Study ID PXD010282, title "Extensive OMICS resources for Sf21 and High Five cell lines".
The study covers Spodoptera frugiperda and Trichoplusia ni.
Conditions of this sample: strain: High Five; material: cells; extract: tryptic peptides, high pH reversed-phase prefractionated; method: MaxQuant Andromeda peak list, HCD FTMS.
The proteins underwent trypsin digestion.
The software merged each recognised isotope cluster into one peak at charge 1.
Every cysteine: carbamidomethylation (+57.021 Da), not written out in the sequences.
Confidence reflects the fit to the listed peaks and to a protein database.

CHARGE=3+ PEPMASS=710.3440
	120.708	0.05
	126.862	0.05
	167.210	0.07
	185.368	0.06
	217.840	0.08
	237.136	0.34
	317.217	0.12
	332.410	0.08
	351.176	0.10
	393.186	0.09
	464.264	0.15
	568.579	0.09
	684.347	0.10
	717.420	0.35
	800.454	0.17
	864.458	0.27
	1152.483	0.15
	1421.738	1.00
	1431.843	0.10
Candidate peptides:
* VHNINTDEDNLM(ox)ATVEGLK 90%
Intensity explained: 48%
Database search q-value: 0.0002
Residues whose order the peaks leave open: V1-H2, N5-N10, A13-E16, G17-K19
Fragment matches:
- b2, 237.14
- y3, 317.22
- b3, 351.18
- b4, 464.26
- y7, 717.42
- y8-CH4SO, 800.45
- y8, 864.46
- b10, 1152.48